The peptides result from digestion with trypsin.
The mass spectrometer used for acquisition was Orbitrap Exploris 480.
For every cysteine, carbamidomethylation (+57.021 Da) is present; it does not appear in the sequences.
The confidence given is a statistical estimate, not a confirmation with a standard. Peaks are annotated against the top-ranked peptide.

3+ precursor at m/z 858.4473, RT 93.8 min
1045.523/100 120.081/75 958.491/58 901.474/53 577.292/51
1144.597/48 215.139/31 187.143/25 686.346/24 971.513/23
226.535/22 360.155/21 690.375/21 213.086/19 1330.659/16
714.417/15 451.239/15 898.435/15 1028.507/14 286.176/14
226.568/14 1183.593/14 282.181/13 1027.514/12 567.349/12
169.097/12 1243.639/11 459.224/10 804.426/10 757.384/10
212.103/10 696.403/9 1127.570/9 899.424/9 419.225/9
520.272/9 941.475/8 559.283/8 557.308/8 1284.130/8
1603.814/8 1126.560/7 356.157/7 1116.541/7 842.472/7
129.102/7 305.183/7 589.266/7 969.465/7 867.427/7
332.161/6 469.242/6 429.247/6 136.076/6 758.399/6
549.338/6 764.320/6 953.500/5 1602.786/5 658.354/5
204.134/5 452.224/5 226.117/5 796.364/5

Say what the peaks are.
1045.523 [y11], 120.081 [immonium F], 958.491 [y10], 901.474 [y9], 577.292 [y6], 1144.597 [y12], 215.139 [b2], 187.143 [a2], 971.513 [b10], 360.155 [internal PDF], 690.375 [y7], 213.086 [internal PD], 1330.659 [b13], 714.417 [b7], 451.239 [y9 2+], 1028.507 [y11-NH3], 286.176 [b3], 1183.593 [b12], 282.181 [internal LAP], 1027.514 [y11-H2O], 567.349 [b6], 169.097 [internal AP], 459.224 [internal PDFV], 804.426 [y8], 212.103 [internal PN], 696.403 [b7-H2O], 1127.570 [y12-NH3], 419.225 [y4], 520.272 [y5], 941.475 [y10-NH3], 559.283 [y6-H2O], 557.308 [internal PALFGA], 356.157 [internal SGPN], 842.472 [b9], 129.102 [y1-H2O], 305.183 [y3], 429.247 [internal PALF], 549.338 [b6-H2O], 953.500 [b10-H2O], 1602.786 [y16], 204.134 [y2]

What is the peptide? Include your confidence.
TLAPALFGAEPDFVVSGPNIGTNTGK - confident

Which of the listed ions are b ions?
b2, b3, b6, b7, b9, b10, b12 and b13.

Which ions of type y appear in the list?
y2, y3, y4, y5, y6, y7, y8, y9, y10, y11, y12 and y16.

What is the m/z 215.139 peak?
Peak at m/z 215.139, assigned b2: the first 2 residues (TL), charge 1+.